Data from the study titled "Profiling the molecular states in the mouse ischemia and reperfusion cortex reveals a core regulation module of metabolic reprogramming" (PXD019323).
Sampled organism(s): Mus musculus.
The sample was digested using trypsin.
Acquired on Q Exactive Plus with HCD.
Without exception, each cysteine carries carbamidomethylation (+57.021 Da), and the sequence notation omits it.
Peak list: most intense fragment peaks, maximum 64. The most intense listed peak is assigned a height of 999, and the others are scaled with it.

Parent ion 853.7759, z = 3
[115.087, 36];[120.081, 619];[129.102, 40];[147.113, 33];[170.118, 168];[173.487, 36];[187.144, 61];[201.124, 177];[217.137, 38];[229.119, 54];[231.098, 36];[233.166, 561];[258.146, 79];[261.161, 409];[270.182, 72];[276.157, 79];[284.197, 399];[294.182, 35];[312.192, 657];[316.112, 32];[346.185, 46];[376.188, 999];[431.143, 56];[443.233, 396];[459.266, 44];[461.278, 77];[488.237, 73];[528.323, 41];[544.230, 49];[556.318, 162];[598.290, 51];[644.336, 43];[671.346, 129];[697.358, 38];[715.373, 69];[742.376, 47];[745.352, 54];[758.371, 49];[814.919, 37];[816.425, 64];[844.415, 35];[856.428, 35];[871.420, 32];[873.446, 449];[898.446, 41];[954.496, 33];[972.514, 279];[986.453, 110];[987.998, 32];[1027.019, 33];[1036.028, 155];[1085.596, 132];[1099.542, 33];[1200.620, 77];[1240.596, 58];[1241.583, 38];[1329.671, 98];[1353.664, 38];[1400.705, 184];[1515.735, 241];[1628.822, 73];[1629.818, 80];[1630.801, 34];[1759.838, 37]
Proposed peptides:
- FLDIPK[Butyryl]M[Oxidation]LDAEDIVGTARPDEK | 0.90
Error: +4.7 ppm
From protein: Alpha-actinin-1 (Actn1, Q7TPR4)
Location: 215-236
Precursor neutral mass: 2558.306 Da
Residues whose order the peaks leave open: F1-L2, P5-M7, P19-D20
Peak assignments:
[115.087, 36] = ?;[120.081, 619] = imm F;[129.102, 40] = y1-H2O;[147.113, 33] = y1;[170.118, 168] = ?;[173.487, 36] = ?;[187.144, 61] = ?;[201.124, 177] = int. LD-CO;[217.137, 38] = ?;[229.119, 54] = int. LD;[231.098, 36] = ?;[233.166, 561] = a2;[258.146, 79] = y2-H2O;[261.161, 409] = b2;[270.182, 72] = int. IVG;[276.157, 79] = y2;[284.197, 399] = ?;[294.182, 35] = ?;[312.192, 657] = ?;[316.112, 32] = int. DAE;[346.185, 46] = ?;[376.188, 999] = b3;[431.143, 56] = int. DAED;[443.233, 396] = int. PK[Butyryl]M[Oxidation];[459.266, 44] = int. K[Butyryl]M[Oxidation]L;[461.278, 77] = ?;[488.237, 73] = y4;[528.323, 41] = ?;[544.230, 49] = ?;[556.318, 162] = int. IPK[Butyryl]M[Oxidation];[598.290, 51] = ?;[644.336, 43] = y5;[671.346, 129] = b11-H2O++;[697.358, 38] = y6-H2O;[715.373, 69] = y6;[742.376, 47] = ?;[745.352, 54] = ?;[758.371, 49] = y14++;[814.919, 37] = y15++;[816.425, 64] = y7;[844.415, 35] = ?;[856.428, 35] = y8-NH3;[871.420, 32] = ?;[873.446, 449] = y8;[898.446, 41] = ?;[954.496, 33] = y9-H2O;[972.514, 279] = y9;[986.453, 110] = ?;[987.998, 32] = ?;[1027.019, 33] = y18-H2O++;[1036.028, 155] = y18++;[1085.596, 132] = y10;[1099.542, 33] = ?;[1200.620, 77] = y11;[1240.596, 58] = ?;[1241.583, 38] = ?;[1329.671, 98] = y12;[1353.664, 38] = ?;[1400.705, 184] = y13;[1515.735, 241] = y14;[1628.822, 73] = y15;[1629.818, 80] = y15 13C;[1630.801, 34] = ?;[1759.838, 37] = ?